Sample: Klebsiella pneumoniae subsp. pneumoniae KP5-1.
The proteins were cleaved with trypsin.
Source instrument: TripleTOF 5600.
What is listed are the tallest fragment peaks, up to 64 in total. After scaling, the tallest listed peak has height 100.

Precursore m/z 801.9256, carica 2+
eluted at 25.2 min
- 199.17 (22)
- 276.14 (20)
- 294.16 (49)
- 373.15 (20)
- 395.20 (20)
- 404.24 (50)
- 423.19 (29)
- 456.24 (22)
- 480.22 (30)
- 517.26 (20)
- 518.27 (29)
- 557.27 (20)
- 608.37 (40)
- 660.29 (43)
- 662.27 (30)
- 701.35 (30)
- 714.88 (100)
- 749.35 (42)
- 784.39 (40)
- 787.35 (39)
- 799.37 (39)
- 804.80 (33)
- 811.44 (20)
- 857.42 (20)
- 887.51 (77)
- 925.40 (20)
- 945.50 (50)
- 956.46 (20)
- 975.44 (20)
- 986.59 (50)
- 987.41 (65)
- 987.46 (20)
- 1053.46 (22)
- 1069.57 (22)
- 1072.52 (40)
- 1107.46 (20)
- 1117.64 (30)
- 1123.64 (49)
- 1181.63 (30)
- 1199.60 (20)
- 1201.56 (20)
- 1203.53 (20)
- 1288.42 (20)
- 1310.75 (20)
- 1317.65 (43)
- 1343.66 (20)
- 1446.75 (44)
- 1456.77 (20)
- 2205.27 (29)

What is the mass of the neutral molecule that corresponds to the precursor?
Applying (m/z − 1.00728) × 2 yields 1601.837 Da.

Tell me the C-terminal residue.
Lysine, K.

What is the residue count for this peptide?
16 amino acid residues.

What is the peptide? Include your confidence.
GVHEGHVAAEVISGLK
Confidence in the match: 0.99

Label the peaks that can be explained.
276.14,b3-H2O
294.16,b3
395.20,a4
404.24,y4
423.19,b4
480.22,b5
714.88,y14-H2O++
787.35,b8
887.51,y9
986.59,y10
987.46,b10
1123.64,y11
1181.63,b12-H2O
1199.60,b12
1343.66,b14
1446.75,y14
1456.77,b15

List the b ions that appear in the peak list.
b3, b4, b5, b8, b10, b12, b14 and b15.